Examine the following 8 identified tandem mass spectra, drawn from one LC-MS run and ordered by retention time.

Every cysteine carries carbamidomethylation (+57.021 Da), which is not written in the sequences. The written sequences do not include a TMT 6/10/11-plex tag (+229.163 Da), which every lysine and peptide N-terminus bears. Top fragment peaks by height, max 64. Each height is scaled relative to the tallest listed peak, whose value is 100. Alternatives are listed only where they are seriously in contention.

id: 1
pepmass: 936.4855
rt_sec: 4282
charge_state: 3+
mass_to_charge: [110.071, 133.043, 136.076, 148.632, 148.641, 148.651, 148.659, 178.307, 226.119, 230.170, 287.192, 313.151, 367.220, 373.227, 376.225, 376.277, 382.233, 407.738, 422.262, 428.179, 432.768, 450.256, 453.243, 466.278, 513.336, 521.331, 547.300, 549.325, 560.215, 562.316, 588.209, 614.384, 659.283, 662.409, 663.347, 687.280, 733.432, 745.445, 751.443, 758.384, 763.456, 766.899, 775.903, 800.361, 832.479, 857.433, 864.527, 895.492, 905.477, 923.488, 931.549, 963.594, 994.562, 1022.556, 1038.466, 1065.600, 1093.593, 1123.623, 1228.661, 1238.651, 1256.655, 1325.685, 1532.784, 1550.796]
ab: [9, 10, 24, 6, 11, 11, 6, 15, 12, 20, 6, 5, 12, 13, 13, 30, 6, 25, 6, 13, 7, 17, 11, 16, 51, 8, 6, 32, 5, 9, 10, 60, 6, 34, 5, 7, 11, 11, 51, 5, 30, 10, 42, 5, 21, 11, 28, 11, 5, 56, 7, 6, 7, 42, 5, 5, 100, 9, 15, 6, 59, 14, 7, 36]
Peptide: GYVLTCVAYPQSDCVIHTHK via the M+1 peak [very strong, 99%]
Labelled peaks: 110.071 (immonium H) | 133.043 (immonium C(cam)) | 136.076 (immonium Y) | 226.119 (internal PQ) | 230.170 (whole tag) | 287.192 (b1) | 313.151 (internal PQS) | 367.220 (y4-H2O++) | 376.225 (y4++) | 376.277 (y1) | 422.262 (a2) | 428.179 (internal PQSD) | 432.768 (y5++) | 450.256 (b2) | 513.336 (y2) | 521.331 (a3) | 549.325 (b3) | 562.316 (y7++) | 588.209 (internal PQSDC) | 614.384 (y3) | 662.409 (b4) | 663.347 (y9++) | 687.280 (internal PQSDCV) | 733.432 (y4-H2O) | 745.445 (b5-H2O) | 751.443 (y4) | 763.456 (b5) | 766.899 (y11-H2O++) | 775.903 (y11++) | 857.433 (y12++) | 864.527 (y5) | 895.492 (a6) | 905.477 (b6-H2O) | 923.488 (b6) | 963.594 (y6) | 994.562 (a7) | 1022.556 (b7) | 1065.600 (a8) | 1093.593 (b8) | 1123.623 (y7) | 1228.661 (a9) | 1238.651 (y8) | 1256.655 (b9) | 1325.685 (y9) | 1532.784 (y11-H2O) | 1550.796 (y11)

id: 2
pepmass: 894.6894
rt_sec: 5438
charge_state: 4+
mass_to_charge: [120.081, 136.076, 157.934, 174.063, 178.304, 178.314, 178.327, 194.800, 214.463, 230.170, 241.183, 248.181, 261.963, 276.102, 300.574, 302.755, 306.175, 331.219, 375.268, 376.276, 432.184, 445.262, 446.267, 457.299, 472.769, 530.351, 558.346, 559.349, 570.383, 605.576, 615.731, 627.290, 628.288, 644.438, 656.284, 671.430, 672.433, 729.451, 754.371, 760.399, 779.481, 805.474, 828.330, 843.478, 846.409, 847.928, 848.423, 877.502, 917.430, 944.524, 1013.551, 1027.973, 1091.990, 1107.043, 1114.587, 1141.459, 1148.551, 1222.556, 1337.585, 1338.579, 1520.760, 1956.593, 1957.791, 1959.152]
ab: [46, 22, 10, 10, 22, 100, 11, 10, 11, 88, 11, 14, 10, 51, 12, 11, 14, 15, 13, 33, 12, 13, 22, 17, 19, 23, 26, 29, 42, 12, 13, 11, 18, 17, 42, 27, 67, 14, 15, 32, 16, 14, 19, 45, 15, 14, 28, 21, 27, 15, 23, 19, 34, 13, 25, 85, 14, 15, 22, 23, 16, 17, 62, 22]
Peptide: NILSGETSTFLEDEDKPVPSEGDSCSFR via the M+1 peak [strong, 90%]
Labelled peaks: 120.081 (immonium F) | 230.170 (whole tag) | 457.299 (b2) | 570.383 (b3) | 656.284 (y5) | 828.330 (y7) | 843.478 (b6) | 847.928 (y13++) | 848.423 (y13++ isotope) | 944.524 (b7) | 1013.551 (b8-H2O) | 1091.990 (y17++) | 1114.587 (b9-H2O) | 1141.459 (y10) | 1148.551 (y18++) | 1337.585 (y12) | 1338.579 (y12 isotope)

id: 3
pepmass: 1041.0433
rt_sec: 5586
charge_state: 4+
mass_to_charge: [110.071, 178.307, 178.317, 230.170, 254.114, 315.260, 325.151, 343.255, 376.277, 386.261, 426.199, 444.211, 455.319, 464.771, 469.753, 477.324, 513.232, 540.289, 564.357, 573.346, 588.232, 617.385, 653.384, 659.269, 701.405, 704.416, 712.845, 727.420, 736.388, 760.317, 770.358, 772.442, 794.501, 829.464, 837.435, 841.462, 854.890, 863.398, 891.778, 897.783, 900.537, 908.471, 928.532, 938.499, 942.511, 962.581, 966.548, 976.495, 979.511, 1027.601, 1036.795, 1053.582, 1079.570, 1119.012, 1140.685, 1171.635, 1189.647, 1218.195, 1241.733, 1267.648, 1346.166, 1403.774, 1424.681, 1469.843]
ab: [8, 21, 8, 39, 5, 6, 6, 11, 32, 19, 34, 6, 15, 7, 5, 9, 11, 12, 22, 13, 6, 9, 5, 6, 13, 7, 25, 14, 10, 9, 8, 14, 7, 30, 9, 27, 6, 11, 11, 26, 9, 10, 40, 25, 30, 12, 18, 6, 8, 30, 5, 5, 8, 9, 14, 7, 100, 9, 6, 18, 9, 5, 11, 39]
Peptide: ITEQAGVVLTLDPKPIEGDWN(deam)GAGCHTNYSTK via the M+1 peak [strong, 90%]
Labelled peaks: 110.071 (immonium H) | 230.170 (whole tag) | 315.260 (a1) | 343.255 (b1) | 376.277 (y1) | 455.319 (internal PK) | 477.324 (y2) | 540.289 (y7++) | 564.357 (y3) | 573.346 (b3) | 701.405 (b4) | 712.845 (y11++) | 727.420 (y4) | 770.358 (y12++) | 772.442 (b5) | 794.501 (internal PKPIE) | 829.464 (b6) | 841.462 (y5) | 854.890 (y13-NH3++) | 863.398 (y13++) | 897.783 (y20+++) | 900.537 (a7) | 928.532 (b7) | 942.511 (y6) | 962.581 (b14++) | 1027.601 (b8) | 1079.570 (y7) | 1119.012 (y18++) | 1140.685 (b9) | 1218.195 (b19++) | 1241.733 (b10) | 1346.166 (y20++) | 1424.681 (y11) | 1469.843 (b12)

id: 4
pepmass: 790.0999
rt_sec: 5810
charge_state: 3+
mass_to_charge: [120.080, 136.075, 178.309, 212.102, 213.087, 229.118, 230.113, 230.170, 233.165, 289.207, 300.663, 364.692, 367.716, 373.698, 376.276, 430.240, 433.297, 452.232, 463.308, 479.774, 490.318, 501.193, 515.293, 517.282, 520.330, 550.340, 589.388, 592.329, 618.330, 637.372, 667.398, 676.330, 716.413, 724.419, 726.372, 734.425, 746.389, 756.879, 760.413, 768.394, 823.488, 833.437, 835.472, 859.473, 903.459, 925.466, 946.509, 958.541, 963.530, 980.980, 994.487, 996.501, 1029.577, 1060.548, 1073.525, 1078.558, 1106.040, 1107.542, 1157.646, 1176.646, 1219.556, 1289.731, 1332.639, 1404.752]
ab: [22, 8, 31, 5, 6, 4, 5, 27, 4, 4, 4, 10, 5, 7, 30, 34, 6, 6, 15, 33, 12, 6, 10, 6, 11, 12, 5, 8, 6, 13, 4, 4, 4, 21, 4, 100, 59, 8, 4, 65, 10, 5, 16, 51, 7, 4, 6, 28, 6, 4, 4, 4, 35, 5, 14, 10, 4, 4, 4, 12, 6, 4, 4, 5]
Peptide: SEATQIVAFLDQTPSSSK via the M+1 peak [very strong, 99%]
Labelled peaks: 120.080 (immonium F) | 212.102 (internal TQ-H2O) | 229.118 (internal LD) | 230.113 (internal TQ) | 230.170 (whole tag) | 289.207 (a1) | 367.716 (y5++) | 376.276 (y1) | 463.308 (y2) | 517.282 (b3) | 550.340 (y3) | 618.330 (b4) | 637.372 (y4) | 716.413 (y5-H2O) | 734.425 (y5) | 746.389 (b5) | 835.472 (y6) | 859.473 (b6) | 946.509 (y7-NH3) | 958.541 (b7) | 963.530 (y7) | 1029.577 (b8) | 1060.548 (y8-H2O) | 1078.558 (y8) | 1176.646 (b9) | 1289.731 (b10) | 1404.752 (b11)

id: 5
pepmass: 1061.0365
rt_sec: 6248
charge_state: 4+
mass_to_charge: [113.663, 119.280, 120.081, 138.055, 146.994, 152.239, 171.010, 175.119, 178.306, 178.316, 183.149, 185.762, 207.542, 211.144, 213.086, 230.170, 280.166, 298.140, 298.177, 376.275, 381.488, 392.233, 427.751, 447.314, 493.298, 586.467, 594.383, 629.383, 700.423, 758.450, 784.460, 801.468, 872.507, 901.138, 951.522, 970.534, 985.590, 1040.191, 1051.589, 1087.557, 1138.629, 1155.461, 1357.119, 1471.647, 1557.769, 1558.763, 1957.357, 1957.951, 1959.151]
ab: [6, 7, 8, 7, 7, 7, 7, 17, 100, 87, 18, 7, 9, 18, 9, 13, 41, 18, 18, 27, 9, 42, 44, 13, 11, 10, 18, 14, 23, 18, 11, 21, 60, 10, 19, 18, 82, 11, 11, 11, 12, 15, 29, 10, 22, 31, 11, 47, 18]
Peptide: AITGGATALPLSFVPIDDGFEEDHPSTDTSPDYFAK via the M+1 peak [strong, 90%]
Labelled peaks: 120.081 (immonium F) | 230.170 (whole tag) | 280.166 (internal PLS-H2O) | 298.177 (internal PLS) | 376.275 (y1) | 447.314 (y2) | 594.383 (y3) | 629.383 (b5) | 700.423 (b6) | 801.468 (b7) | 872.507 (b8) | 951.522 (y6-H2O) | 985.590 (b9) | 1557.769 (y12) | 1558.763 (y12 isotope)

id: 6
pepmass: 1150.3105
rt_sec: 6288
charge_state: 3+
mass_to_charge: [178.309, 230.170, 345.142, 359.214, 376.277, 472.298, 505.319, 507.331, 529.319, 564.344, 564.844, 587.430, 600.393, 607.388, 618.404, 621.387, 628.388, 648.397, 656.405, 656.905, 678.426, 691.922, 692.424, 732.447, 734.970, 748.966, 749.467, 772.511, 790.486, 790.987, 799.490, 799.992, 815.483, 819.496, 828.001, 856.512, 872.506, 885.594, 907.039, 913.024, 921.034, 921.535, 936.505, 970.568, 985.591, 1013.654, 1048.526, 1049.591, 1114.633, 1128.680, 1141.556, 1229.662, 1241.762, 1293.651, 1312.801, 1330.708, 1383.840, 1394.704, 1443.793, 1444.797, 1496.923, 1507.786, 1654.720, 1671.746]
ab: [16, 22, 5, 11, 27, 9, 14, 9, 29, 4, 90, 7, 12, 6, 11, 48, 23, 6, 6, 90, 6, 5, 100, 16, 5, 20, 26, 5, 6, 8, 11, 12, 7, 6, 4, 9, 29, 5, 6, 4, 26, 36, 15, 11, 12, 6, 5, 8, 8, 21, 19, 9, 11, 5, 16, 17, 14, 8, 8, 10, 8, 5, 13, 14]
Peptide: KANLQDLAALTGGEVITDELGM(ox)NLEK via the M+2 peak [very strong, 99%]
Labelled peaks: 230.170 (whole tag) | 345.142 (internal TGGE) | 376.277 (y1) | 505.319 (y2) | 507.331 (b5++) | 564.844 (b6++) | 587.430 (b1) | 600.393 (y3-H2O) | 618.404 (y3) | 621.387 (b7++) | 648.397 (b8-NH3++) | 656.905 (b8++) | 692.424 (b9++) | 732.447 (y4) | 748.966 (b10++) | 749.467 (b10++ isotope) | 772.511 (b3) | 790.486 (b11-H2O++) | 790.987 (b11-H2O++ isotope) | 799.490 (b11++) | 799.992 (b11++ isotope) | 815.483 (y5-CH4SO) | 828.001 (b12++) | 856.512 (b13++) | 872.506 (y6-CH4SO) | 885.594 (b4) | 921.034 (b14++) | 921.535 (b14++ isotope) | 936.505 (y6) | 970.568 (b15++) | 985.591 (y7-CH4SO) | 1013.654 (b5) | 1049.591 (y7) | 1114.633 (y8-CH4SO) | 1128.680 (b6) | 1229.662 (y9-CH4SO) | 1241.762 (b7) | 1293.651 (y9) | 1312.801 (b8) | 1330.708 (y10-CH4SO) | 1383.840 (b9) | 1394.704 (y10) | 1443.793 (y11-CH4SO) | 1444.797 (y11-CH4SO isotope) | 1496.923 (b10) | 1507.786 (y11)

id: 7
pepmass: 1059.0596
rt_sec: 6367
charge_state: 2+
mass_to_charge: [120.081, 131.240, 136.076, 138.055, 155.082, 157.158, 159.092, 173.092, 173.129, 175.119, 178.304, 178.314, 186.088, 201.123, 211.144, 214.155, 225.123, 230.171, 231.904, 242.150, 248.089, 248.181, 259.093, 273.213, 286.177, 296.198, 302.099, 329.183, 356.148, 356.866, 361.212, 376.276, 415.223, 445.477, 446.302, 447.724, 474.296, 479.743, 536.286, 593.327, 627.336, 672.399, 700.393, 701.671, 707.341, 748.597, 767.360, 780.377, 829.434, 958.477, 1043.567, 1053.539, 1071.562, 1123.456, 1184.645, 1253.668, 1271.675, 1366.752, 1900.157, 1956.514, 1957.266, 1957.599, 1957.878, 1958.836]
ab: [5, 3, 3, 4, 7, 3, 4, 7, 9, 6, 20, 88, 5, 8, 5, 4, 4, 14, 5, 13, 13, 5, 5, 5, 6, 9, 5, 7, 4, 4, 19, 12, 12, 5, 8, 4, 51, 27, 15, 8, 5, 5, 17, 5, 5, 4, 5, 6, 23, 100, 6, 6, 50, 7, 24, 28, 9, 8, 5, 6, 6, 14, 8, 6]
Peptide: MIPEEELLSLQLATAND via the M+1 peak [very strong, 99%]
Labelled peaks: 155.082 (internal AT-H2O) | 173.092 (internal AT) | 173.129 (internal LS-CO) | 186.088 (internal AN) | 201.123 (internal LS) | 211.144 (internal IP) | 214.155 (internal LQ-CO) | 230.171 (whole tag) | 242.150 (internal LQ) | 248.089 (y2) | 259.093 (internal EE) | 286.177 (internal LAT) | 302.099 (y3-NH3) | 329.183 (internal SLQ) | 356.148 (internal PEE) | 361.212 (b1) | 446.302 (a2) | 474.296 (b2) | 672.399 (a4) | 700.393 (b4) | 829.434 (b5) | 958.477 (b6) | 1043.567 (a7) | 1071.562 (b7) | 1184.645 (b8) | 1253.668 (b9-H2O) | 1271.675 (b9) | 1366.752 (b10-H2O)

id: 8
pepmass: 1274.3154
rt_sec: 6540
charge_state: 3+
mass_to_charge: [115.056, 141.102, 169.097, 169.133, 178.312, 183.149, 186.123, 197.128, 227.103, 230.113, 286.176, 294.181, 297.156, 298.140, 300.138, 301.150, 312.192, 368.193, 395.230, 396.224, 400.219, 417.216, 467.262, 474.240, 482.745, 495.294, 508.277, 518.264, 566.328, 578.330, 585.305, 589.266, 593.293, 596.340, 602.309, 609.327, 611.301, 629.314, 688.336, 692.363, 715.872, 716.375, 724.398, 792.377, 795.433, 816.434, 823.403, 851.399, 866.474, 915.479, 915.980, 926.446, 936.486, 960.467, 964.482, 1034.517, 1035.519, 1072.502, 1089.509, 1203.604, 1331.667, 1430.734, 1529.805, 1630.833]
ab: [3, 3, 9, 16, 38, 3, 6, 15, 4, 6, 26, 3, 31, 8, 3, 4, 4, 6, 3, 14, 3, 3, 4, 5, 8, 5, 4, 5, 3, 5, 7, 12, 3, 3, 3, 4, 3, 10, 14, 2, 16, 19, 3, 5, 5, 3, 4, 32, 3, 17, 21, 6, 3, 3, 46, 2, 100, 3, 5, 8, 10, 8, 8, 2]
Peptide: EDDVYIAPAQVVTQAAFVPEAPLTTTDYPAMPVA via the M+1 peak [strong, 90%]
Labelled peaks: 141.102 (internal AP-CO) | 169.097 (internal AP) | 169.133 (internal VP-CO) | 197.128 (internal VP) | 227.103 (internal PE) | 230.113 (internal TQ) | 286.176 (y3) | 294.181 (internal PLT-H2O) | 297.156 (internal PAQ) | 298.140 (internal PEA) | 300.138 (internal PAM) | 301.150 (internal TQA) | 312.192 (internal PLT) | 368.193 (internal APAQ) | 396.224 (internal PAQV) | 400.219 (internal VTQA) | 417.216 (y4) | 474.240 (b2) | 495.294 (internal PAQVV) | 508.277 (internal PEAPL) | 585.305 (y6) | 589.266 (b3) | 596.340 (internal PAQVVT) | 609.327 (internal PEAPLT) | 629.314 (internal PLTTTD) | 688.336 (b4) | 823.403 (a5) | 851.399 (b5) | 936.486 (a6) | 964.482 (b6) | 1035.519 (b7) | 1203.604 (b9) | 1331.667 (b10) | 1430.734 (b11) | 1529.805 (b12)

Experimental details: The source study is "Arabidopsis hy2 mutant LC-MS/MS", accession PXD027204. The sample material stems from Arabidopsis thaliana. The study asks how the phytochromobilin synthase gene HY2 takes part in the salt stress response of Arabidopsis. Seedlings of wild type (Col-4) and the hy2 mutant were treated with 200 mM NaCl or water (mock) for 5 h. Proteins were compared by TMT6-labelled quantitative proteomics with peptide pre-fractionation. The sample: strain: Col-4; material: seedlings; genotype: wild type; medium: half-strength Murashige and Skoog, 1% sucrose, agar; fraction: 5. The protease here was trypsin. MS2 spectra: HCD, acquired on Orbitrap Fusion Lumos.